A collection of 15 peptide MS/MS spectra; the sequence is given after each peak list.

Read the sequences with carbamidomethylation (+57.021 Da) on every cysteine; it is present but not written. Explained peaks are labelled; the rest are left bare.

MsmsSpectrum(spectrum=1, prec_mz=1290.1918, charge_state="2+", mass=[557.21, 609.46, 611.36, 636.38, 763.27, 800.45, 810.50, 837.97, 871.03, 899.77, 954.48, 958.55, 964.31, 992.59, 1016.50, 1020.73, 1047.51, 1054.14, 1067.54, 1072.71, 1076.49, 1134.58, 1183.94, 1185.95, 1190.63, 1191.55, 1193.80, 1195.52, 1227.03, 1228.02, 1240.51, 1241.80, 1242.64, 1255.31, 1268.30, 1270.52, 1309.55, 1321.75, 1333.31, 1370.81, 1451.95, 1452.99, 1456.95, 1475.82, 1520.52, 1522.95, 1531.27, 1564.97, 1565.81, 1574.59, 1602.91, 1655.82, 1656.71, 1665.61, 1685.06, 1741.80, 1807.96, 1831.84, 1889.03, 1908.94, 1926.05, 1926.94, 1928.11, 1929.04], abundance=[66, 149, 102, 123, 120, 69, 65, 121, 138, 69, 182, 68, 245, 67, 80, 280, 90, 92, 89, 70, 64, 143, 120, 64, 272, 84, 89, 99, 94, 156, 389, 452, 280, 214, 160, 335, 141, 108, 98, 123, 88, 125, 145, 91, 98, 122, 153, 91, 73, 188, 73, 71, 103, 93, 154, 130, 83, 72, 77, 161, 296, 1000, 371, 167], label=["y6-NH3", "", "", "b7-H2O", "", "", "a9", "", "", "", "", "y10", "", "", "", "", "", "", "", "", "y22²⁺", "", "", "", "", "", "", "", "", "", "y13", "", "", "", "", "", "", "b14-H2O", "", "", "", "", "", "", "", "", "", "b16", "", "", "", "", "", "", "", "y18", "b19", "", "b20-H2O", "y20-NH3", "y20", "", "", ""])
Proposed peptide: TVGGILLPSSAQSKPQGGEVVAVGDGR (highly likely)
Elemental formula: C110H187N33O38
Theoretical neutral mass: 2578.3715 Da
Measured neutral mass: 2578.369 Da
Residues whose order the peaks leave open: T1-I5, P8-S9, S10-K14, P15-Q16, G18-E19, V20-R27

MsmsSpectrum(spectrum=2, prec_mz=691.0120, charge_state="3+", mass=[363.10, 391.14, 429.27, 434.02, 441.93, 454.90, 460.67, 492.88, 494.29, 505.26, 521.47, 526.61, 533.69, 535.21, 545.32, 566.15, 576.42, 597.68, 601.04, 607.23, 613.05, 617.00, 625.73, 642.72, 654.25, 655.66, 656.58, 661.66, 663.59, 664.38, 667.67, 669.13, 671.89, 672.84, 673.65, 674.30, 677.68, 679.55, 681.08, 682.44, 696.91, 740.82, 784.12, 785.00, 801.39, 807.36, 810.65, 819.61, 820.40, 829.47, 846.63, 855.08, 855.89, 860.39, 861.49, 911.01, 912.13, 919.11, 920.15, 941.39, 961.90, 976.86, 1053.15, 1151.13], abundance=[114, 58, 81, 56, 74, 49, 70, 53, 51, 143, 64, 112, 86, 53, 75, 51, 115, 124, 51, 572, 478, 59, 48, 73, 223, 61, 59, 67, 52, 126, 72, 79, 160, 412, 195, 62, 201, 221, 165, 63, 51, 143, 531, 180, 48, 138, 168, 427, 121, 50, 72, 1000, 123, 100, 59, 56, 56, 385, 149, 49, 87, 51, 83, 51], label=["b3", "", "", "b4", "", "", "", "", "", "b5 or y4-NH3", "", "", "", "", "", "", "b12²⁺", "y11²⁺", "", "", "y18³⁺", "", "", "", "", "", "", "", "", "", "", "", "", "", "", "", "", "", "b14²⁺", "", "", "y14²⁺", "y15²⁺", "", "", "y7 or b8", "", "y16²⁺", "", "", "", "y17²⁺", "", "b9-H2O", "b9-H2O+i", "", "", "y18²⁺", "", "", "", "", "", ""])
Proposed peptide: AYQAASNTAGTDLPSTHPIR (highly likely)
Elemental formula: C88H139N27O31
Theoretical neutral mass: 2070.0130 Da
Measured neutral mass: 2070.014 Da
Residues whose order the peaks leave open: A1-Y2, N7-A9, G10-D12, L13-P14, S15-R20

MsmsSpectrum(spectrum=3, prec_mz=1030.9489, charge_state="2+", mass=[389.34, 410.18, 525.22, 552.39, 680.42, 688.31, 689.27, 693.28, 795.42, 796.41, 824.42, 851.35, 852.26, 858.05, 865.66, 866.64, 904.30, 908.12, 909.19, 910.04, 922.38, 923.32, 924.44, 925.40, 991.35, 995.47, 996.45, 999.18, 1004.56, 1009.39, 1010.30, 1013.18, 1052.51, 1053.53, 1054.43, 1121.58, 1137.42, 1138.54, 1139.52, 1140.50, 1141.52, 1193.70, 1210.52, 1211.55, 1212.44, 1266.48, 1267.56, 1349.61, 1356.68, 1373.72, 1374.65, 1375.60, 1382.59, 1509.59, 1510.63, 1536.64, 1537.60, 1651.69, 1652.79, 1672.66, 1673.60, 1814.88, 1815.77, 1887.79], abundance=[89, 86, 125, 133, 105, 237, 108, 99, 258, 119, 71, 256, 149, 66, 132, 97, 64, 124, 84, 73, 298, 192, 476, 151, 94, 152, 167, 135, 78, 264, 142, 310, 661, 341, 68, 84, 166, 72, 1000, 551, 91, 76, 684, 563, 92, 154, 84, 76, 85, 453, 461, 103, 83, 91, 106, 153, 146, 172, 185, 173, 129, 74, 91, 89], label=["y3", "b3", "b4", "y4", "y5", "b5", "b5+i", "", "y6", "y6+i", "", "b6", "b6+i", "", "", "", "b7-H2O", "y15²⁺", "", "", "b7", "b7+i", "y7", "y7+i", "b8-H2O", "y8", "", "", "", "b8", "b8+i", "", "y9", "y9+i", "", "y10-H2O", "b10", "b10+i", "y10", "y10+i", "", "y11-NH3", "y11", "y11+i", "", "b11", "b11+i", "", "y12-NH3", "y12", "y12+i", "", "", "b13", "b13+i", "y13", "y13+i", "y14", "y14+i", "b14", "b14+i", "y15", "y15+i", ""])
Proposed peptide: M[Oxidation]VYDYYASGAEDQYTLR (almost certain)
Elemental formula: C91H129N21O32S
Theoretical neutral mass: 2059.8833 Da
Measured neutral mass: 2059.883 Da
Residues whose order the peaks leave open: M1-V2, T15-R17

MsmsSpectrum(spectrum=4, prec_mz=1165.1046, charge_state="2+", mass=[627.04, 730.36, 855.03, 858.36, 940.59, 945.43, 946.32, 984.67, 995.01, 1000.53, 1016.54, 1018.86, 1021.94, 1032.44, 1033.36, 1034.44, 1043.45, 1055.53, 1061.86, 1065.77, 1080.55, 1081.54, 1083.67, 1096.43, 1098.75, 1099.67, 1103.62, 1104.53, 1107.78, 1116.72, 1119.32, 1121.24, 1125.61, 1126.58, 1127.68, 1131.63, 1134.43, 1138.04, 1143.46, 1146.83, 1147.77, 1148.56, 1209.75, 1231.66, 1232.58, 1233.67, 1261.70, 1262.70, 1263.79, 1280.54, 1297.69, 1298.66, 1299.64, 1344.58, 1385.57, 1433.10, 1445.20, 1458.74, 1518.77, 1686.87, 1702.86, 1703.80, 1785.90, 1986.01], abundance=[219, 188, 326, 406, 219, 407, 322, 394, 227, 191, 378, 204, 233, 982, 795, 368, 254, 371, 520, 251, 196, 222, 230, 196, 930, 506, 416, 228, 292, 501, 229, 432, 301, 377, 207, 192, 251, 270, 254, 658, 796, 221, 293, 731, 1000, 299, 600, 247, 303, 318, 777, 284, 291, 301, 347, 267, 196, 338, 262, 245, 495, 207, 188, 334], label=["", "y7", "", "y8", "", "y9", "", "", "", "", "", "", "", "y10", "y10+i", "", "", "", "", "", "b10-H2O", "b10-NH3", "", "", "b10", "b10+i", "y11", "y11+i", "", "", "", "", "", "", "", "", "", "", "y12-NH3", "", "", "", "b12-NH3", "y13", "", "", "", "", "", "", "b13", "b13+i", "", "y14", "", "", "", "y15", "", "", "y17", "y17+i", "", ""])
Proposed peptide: SLLSLLDENIAGASSQGQAEAVR (highly likely)
Elemental formula: C97H165N29O37
Theoretical neutral mass: 2328.1921 Da
Measured neutral mass: 2328.195 Da
Residues whose order the peaks leave open: S1-L6, D7-E8, A11-G12, G17-R23

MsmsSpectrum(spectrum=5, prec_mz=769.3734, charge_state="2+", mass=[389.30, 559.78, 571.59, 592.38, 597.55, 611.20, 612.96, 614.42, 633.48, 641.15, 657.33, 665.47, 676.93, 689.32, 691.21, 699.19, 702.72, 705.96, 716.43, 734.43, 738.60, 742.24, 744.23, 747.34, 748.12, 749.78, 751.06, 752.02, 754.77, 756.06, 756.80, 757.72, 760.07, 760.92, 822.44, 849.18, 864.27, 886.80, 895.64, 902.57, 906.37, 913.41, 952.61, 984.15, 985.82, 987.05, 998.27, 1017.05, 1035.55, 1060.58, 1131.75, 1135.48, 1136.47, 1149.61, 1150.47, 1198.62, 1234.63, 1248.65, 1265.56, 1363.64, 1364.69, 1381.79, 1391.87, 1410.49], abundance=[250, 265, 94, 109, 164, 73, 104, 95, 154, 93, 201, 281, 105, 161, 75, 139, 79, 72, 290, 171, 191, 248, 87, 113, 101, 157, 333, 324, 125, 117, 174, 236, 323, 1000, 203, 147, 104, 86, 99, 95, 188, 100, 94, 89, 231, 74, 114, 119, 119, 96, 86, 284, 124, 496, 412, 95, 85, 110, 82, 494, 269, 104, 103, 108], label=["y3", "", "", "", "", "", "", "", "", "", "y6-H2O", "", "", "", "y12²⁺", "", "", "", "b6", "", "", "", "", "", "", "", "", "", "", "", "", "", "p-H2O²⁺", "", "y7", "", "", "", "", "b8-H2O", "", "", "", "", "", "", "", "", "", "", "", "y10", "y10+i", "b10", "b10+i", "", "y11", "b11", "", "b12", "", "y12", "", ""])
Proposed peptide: RFVPSEFGNDVDR (almost certain)
Elemental formula: C67H100N20O22
Theoretical neutral mass: 1536.7321 Da
Measured neutral mass: 1536.732 Da
Residues whose order the peaks leave open: P4-E6, F7-D10

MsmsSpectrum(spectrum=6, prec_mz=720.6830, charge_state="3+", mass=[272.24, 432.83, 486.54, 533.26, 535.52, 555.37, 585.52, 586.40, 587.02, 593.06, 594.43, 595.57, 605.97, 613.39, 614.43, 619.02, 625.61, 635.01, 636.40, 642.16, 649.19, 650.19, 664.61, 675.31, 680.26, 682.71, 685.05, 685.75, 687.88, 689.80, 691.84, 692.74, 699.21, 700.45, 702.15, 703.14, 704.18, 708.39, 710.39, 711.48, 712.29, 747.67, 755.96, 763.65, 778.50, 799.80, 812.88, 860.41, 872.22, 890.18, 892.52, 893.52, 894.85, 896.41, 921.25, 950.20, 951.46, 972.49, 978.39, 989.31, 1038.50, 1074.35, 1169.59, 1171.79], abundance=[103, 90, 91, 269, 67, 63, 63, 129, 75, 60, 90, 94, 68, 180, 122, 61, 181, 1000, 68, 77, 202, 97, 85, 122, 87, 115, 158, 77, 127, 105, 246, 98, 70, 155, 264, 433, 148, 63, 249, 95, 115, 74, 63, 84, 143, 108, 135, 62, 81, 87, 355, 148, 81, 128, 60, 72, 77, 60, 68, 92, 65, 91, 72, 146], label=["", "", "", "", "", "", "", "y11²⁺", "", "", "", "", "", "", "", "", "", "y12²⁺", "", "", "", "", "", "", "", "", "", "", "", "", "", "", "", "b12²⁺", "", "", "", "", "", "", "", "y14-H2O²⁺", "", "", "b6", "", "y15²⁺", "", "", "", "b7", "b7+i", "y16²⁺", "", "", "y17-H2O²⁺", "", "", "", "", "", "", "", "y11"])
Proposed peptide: DKEYLENPPPSEAELETAK (almost certain)
Elemental formula: C94H146N22O36
Theoretical neutral mass: 2159.0270 Da
Measured neutral mass: 2159.027 Da
Residues whose order the peaks leave open: D1-E3, L5-E6, P9-E12, A13-K19

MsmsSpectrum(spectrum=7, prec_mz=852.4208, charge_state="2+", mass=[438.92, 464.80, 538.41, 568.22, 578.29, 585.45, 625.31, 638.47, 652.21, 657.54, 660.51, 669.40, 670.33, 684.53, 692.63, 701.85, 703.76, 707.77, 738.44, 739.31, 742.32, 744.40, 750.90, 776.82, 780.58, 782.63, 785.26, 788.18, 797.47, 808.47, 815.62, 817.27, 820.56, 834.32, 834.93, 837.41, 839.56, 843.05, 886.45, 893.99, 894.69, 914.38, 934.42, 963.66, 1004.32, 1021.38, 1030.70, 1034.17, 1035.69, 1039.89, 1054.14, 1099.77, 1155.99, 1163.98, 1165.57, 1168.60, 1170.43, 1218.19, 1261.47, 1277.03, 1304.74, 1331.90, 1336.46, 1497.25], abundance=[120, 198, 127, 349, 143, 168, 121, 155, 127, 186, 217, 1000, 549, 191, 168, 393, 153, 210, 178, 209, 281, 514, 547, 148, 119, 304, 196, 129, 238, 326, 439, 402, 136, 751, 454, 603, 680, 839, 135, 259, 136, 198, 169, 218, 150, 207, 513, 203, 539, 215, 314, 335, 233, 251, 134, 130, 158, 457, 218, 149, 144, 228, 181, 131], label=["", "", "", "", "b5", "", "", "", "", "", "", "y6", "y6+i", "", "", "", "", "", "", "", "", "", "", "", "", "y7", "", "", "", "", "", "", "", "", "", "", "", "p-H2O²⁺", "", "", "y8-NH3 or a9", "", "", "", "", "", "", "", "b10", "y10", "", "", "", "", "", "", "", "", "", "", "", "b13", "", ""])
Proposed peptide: LLM[Oxidation]M[Oxidation]GSAGEIPQAPEK (highly likely)
Elemental formula: C72H122N18O25S2
Theoretical neutral mass: 1702.8270 Da
Measured neutral mass: 1702.827 Da
Residues whose order the peaks leave open: L1-G5, A7-E9, P11-A13, P14-K16

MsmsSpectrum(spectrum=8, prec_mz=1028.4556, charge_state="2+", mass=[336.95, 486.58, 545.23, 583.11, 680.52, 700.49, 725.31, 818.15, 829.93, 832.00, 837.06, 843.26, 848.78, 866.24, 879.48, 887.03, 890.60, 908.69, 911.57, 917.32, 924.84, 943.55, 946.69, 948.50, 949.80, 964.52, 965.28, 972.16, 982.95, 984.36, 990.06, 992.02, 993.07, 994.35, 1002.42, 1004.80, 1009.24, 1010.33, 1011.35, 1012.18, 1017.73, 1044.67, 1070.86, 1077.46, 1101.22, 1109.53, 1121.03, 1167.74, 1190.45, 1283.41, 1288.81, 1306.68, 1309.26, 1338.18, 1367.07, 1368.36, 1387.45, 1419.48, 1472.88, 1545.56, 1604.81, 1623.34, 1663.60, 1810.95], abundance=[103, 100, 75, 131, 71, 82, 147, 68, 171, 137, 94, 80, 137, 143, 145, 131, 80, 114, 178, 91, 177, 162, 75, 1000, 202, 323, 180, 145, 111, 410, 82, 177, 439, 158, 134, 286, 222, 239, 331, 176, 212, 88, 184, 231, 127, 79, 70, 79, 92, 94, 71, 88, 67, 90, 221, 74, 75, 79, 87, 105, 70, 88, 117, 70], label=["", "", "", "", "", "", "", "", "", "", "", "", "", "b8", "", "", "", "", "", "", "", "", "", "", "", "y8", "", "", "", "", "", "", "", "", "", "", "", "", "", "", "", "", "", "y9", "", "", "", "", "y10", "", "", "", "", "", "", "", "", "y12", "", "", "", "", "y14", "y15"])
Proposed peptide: SASM[Oxidation]DENDLLSEDEPLFK (highly likely)
Elemental formula: C86H134N20O36S
Theoretical neutral mass: 2054.8990 Da
Measured neutral mass: 2054.897 Da
Residues whose order the peaks leave open: S1-S3, D5-E6, N7-D8, S11-K18

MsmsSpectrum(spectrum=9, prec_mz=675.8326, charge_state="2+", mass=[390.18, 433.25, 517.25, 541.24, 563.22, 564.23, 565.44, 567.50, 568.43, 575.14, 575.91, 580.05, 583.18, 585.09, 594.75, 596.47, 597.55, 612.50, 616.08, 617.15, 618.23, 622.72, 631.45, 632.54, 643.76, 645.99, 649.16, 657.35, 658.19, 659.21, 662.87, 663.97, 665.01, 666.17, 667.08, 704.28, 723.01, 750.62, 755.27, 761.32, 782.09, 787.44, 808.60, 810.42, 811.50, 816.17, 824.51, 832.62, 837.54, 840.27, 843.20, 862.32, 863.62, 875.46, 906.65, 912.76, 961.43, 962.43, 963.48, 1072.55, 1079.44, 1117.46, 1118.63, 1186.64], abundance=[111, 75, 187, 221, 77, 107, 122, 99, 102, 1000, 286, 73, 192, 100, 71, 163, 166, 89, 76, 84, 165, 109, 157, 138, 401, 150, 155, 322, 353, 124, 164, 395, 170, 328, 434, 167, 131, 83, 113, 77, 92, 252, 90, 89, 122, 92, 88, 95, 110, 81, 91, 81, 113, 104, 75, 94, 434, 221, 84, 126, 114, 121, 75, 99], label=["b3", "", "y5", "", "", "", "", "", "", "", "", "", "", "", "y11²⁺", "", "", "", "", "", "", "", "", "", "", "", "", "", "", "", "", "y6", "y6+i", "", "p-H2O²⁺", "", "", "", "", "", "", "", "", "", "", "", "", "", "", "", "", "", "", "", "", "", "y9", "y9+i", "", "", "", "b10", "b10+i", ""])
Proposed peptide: YPEPSLFPADSK (highly likely)
Elemental formula: C63H91N13O20
Theoretical neutral mass: 1349.6503 Da
Measured neutral mass: 1349.651 Da
Residues whose order the peaks leave open: P2-E3, P4-L6, P8-D10, S11-K12

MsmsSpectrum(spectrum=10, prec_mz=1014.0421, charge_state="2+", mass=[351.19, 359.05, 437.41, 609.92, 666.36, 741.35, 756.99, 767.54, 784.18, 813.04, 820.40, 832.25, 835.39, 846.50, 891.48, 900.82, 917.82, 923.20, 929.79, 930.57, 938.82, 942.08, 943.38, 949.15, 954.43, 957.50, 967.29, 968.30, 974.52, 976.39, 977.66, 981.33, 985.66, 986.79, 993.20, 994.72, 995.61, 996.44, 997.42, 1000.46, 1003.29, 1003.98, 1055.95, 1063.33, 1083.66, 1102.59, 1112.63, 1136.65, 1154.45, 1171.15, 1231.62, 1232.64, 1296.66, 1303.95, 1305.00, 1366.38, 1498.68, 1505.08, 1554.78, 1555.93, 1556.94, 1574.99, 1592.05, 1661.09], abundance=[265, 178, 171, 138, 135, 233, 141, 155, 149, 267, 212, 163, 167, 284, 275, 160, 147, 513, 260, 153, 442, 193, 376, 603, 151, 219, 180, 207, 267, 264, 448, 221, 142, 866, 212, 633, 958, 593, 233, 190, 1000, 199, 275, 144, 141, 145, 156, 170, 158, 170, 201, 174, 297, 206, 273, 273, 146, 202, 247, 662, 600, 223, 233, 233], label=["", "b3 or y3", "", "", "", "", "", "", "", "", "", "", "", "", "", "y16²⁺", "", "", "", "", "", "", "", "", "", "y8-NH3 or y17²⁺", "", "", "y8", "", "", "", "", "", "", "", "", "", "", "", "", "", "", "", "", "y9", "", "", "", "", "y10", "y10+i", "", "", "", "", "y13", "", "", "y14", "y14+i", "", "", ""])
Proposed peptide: LNMIGPAVEQPQYNLLAR (highly likely)
Elemental formula: C90H147N25O26S
Theoretical neutral mass: 2026.0670 Da
Measured neutral mass: 2026.070 Da
Residues whose order the peaks leave open: L1-N2, M3-I4, P6-V8, P11-R18

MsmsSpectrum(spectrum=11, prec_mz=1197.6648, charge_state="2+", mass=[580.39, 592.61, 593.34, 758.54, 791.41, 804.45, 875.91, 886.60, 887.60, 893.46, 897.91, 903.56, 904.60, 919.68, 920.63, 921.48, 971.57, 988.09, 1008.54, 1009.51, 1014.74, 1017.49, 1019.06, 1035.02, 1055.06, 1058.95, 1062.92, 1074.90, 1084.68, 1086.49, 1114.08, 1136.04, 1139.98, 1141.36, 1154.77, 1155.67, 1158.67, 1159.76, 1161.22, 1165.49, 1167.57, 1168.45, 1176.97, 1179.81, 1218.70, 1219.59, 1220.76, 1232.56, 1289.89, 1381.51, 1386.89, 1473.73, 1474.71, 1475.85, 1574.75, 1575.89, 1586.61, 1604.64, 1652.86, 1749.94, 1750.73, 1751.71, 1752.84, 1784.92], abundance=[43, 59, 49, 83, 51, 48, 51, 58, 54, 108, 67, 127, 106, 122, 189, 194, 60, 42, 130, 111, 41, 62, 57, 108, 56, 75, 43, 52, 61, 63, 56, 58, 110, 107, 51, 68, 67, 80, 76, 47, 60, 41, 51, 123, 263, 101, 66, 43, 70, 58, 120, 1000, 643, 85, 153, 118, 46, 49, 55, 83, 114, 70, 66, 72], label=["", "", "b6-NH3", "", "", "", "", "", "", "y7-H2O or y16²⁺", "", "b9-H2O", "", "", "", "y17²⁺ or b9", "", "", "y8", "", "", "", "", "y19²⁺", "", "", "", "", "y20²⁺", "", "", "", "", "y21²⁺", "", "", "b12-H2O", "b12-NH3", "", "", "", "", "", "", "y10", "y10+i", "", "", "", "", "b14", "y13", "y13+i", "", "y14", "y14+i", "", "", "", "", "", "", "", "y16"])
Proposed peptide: LIVLNGPLTPSAPLPSVFQQM[Oxidation]R (highly likely)
Elemental formula: C109H180N28O30S
Theoretical neutral mass: 2393.3141 Da
Measured neutral mass: 2393.315 Da
Residues whose order the peaks leave open: L4-G6, P7-L8, P10-A12, P13-L14, P15-R22

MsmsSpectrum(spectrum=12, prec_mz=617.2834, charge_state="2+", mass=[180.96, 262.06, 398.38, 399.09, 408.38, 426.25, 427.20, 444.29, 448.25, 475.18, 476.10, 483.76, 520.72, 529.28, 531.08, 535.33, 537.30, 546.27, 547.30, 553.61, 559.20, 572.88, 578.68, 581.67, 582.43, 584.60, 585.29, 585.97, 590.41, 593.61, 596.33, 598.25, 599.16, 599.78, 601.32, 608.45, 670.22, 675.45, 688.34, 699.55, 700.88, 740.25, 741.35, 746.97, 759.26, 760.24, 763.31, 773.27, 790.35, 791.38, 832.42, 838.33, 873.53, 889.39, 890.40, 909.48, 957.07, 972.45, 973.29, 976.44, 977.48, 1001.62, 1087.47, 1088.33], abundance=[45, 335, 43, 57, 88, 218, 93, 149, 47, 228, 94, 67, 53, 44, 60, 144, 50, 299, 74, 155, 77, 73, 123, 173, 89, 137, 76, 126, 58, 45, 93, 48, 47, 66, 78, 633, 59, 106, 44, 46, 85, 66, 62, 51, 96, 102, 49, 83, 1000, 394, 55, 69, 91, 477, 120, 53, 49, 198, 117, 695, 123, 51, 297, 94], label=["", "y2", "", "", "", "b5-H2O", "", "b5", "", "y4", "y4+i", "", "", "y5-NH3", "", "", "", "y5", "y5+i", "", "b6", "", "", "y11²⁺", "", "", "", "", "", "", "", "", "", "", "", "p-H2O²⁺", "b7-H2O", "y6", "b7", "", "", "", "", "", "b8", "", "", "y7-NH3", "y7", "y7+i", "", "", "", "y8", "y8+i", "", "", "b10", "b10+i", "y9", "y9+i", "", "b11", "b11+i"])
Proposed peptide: AGESVDEANVDK (almost certain)
Elemental formula: C49H80N14O23
Theoretical neutral mass: 1232.5521 Da
Measured neutral mass: 1232.552 Da
Residues whose order the peaks leave open: G2-E3, N9-V10

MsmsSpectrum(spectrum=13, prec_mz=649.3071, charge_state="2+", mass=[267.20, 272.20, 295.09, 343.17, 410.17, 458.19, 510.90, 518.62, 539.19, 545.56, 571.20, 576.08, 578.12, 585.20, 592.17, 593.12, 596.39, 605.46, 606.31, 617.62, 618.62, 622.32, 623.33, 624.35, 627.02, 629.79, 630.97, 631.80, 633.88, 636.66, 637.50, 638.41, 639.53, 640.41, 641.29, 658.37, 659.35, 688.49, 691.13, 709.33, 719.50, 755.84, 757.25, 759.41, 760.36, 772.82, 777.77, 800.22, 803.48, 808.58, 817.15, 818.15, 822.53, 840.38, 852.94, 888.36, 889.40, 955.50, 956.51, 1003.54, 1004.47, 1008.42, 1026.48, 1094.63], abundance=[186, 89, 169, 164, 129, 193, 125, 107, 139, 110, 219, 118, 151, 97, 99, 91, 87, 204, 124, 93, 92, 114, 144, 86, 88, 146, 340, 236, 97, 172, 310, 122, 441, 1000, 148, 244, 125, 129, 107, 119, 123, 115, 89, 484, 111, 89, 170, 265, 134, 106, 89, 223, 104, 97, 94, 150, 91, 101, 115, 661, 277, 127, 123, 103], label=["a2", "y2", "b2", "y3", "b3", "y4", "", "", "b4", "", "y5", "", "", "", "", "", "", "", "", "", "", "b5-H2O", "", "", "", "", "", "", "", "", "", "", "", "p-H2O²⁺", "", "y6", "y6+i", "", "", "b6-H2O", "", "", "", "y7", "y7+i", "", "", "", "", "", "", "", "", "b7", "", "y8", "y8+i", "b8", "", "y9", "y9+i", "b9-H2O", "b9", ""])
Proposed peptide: FFDETSLDAPR (almost certain)
Elemental formula: C58H84N14O20
Theoretical neutral mass: 1296.5986 Da
Measured neutral mass: 1296.600 Da
Residues whose order the peaks leave open: P10-R11

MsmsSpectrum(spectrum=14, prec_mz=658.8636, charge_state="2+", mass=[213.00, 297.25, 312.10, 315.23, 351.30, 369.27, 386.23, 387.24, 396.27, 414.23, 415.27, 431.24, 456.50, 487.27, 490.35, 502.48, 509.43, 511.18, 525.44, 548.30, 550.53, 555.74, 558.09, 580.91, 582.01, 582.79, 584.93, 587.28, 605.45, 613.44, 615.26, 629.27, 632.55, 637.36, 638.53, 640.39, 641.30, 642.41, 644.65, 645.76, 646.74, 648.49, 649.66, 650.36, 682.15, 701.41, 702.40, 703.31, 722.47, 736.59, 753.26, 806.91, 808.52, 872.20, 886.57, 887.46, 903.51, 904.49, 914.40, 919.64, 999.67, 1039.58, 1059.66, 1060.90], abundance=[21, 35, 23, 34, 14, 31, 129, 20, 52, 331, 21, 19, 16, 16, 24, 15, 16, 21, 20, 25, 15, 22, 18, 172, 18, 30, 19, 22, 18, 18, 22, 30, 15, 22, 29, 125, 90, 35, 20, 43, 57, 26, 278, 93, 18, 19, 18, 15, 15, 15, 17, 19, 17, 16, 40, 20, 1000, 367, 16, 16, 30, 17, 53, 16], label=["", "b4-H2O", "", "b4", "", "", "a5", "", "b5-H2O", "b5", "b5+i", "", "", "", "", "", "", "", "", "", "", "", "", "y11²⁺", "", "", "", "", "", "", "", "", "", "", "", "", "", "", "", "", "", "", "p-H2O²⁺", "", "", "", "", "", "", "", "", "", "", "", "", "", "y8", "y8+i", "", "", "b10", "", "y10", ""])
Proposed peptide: GVTGVPDFLINGK (almost certain)
Elemental formula: C60H97N15O18
Theoretical neutral mass: 1315.7136 Da
Measured neutral mass: 1315.713 Da
Residues whose order the peaks leave open: G1-V2, P6-I10, N11-K13

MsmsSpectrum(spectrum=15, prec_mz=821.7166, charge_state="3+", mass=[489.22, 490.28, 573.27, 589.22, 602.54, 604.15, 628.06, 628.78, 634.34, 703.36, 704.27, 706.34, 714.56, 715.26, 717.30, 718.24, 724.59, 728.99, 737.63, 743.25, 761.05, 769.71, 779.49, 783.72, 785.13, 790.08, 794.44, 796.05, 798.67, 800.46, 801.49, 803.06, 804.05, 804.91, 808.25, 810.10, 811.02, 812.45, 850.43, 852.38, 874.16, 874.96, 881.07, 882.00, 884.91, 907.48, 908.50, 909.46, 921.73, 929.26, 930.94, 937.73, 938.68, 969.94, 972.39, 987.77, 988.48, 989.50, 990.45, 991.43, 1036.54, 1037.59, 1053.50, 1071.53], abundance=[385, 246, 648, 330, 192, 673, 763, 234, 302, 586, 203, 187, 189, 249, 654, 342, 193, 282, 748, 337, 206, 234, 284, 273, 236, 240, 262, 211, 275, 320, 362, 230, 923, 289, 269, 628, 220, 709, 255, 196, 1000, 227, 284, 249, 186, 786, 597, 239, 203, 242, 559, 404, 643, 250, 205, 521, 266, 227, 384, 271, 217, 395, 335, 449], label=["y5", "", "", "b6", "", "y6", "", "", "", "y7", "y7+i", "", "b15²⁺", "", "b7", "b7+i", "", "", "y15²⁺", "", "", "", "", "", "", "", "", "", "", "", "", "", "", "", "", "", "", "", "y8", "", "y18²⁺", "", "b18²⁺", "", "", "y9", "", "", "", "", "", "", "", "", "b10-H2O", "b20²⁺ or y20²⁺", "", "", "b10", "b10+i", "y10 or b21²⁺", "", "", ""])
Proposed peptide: ADGFVVQTGDPDGPAEGFVDPSTGK (almost certain)
Elemental formula: C107H159N27O40
Theoretical neutral mass: 2462.1238 Da
Measured neutral mass: 2462.128 Da
Residues whose order the peaks leave open: A1-V6, T8-D10, P11-A15, P21-K25

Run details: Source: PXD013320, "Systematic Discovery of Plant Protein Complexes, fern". The sample comes from Ceratopteris richardii. Digestion enzyme: trypsin. Measurements were performed with Orbitrap Fusion as the instrument. Fragment masses are of low resolution, good to about 0.5 m/z.